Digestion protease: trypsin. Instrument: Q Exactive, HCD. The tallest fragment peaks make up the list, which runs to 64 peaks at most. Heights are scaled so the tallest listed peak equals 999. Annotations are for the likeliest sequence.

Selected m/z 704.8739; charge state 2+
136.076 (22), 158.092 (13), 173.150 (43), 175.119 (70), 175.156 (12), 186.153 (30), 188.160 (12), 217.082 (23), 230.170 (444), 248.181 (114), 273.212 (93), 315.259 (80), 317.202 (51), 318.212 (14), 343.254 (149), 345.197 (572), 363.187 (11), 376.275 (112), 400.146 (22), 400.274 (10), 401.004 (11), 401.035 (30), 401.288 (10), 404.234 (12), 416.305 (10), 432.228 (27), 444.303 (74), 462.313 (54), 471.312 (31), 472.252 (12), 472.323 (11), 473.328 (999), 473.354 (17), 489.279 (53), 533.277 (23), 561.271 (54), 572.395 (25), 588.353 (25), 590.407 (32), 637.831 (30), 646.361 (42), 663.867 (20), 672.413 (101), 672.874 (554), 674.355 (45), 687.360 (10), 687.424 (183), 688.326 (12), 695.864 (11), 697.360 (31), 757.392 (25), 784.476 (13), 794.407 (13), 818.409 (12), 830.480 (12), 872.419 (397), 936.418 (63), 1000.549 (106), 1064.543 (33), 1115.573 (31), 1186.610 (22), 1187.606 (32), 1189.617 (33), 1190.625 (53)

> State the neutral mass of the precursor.
The m/z less the proton mass (1.00728), all multiplied by 2, is 1407.733 Da.

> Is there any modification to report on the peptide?
Yes, list a TMT 6/10/11-plex tag on the N-terminus, deamidation on N1, oxidation on M5 and a TMT 6/10/11-plex tag on K8.

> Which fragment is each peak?
230.170 -> tag ion, 317.202 -> a1, 345.197 -> b1, 376.275 -> y1, 404.234 -> a2, 432.228 -> b2, 473.328 -> y2, 533.277 -> a3, 561.271 -> b3, 588.353 -> y3, 646.361 -> a4, 672.874 -> precursor-CH4SO^2, 674.355 -> b4, 695.864 -> precursor-H2O^2, 757.392 -> b5-CH4SO, 784.476 -> y5-CH4SO, 872.419 -> b6-CH4SO, 936.418 -> b6, 1000.549 -> y7-CH4SO, 1064.543 -> y7

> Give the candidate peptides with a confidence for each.
[+229.1629]-N[+0.9840]SELM[+15.9949]DPK[+229.1629] - secure

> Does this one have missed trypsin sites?
No, none.

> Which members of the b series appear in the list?
b1, b2, b3, b4 and b6.

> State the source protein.
Golgi apparatus protein 1 (Glg1, Q62638), residues 901 to 908.